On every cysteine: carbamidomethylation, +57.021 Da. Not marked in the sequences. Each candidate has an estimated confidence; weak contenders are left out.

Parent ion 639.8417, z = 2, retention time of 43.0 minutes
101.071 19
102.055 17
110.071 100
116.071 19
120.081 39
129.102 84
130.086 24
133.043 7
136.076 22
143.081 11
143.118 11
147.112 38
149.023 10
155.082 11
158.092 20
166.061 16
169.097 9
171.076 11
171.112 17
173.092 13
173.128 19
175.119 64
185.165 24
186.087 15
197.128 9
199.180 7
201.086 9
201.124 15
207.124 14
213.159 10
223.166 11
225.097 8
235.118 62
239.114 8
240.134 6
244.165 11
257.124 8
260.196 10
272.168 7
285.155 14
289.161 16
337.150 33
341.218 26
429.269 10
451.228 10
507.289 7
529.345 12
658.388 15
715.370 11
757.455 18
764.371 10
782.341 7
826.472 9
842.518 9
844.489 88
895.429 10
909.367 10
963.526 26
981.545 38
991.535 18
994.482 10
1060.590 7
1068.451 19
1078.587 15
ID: AEPHSVEAIVAR, 99%
Modifications: none; Chemical formula: C55H91N17O18; Precursor mass error: -3.1 ppm; Bonds covered: 7 of 11; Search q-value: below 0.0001; Protein's organism: Schistosoma mansoni; Neutral mass: 1277.669 Da; Residues the ladder does not order: A1-E2, A8-A11
Interpreted peaks:
ion	m/z
y1 +R	175.119
y5	529.345
y6 +E	658.388
y7 +V	757.455
y8 +S	844.489
y9 +H	981.545
b2 +AE	201.086
y1-NH3	158.092
y8-H2O	826.472
y10-H2O	1060.590
a2	173.092
imm E	102.055
imm H	110.071

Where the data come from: Material from Schistosoma mansoni was analysed. The sample: material: male head; time: adult, 45 days after mouse infection; sex: male. Protein digestion was performed with trypsin.